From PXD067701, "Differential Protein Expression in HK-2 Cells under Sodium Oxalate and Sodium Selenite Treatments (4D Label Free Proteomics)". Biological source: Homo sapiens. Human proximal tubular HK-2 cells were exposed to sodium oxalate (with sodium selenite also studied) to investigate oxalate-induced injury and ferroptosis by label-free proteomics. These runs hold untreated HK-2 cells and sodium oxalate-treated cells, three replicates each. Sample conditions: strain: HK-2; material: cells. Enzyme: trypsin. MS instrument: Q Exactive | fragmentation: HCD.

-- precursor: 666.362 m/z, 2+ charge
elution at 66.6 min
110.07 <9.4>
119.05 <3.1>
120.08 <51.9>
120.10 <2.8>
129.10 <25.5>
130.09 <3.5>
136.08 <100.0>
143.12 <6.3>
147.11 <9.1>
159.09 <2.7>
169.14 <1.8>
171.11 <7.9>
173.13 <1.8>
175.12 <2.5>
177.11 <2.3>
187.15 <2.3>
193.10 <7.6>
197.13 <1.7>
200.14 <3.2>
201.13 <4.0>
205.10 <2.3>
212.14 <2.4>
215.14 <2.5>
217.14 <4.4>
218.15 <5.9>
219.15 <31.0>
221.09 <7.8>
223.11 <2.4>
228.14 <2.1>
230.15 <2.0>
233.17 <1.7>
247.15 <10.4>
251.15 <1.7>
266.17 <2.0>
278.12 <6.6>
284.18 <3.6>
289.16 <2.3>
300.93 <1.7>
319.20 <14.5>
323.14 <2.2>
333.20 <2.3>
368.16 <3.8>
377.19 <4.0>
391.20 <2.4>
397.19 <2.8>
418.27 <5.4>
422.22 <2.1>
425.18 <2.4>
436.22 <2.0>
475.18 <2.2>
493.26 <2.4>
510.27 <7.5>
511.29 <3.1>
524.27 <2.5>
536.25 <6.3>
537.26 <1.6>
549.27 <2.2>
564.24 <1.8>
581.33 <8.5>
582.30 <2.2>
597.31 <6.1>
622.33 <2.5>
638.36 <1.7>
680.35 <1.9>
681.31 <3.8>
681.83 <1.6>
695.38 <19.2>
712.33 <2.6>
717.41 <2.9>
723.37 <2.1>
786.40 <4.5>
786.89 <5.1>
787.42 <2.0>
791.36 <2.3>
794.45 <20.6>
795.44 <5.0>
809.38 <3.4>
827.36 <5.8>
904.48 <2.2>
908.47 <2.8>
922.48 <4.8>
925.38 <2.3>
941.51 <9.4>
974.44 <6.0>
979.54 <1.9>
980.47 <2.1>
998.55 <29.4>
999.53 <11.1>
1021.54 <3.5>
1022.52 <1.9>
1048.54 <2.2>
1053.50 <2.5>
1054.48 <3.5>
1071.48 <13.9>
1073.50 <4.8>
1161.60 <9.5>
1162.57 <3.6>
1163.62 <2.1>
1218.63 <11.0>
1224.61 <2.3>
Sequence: LGYGFVNYVTAK
Chance of being right: 99%
Modified residues: none
Chemical formula: C64H94N14O17
Explained intensity: 65%
Bonds covered: 11 of 11
Protein's organism: Homo sapiens
Termini: one end was not made by the enzyme
Residues whose order the peaks leave open: none
Peak identities: y1+ 147.11 | y2+ 218.15 | y3+ 319.20 | y4+ 418.27 | y5+ 581.33 | y6+ 695.38 | y7+ 794.45 | y8+ 941.51 | y9+ 998.55 | y10+ 1161.60 | y11+ 1218.63 | b2+ 171.11 | b4+ 391.20 | y1-H2O+ 129.10 | y1-NH3+ 130.09 | y2-H2O+ 200.14 | y2-NH3+ 201.13 | a2+ 143.12 | internal GF-CO 177.11 | internal GY-CO 193.10 | internal GF 205.10 | internal FV-CO 219.15 | internal GY 221.09 | internal FV 247.15 | internal NY 278.12 | internal YGF 368.16 | internal VNY 377.19 | internal GYGF 425.18 | F immonium 120.08 | Y immonium 136.08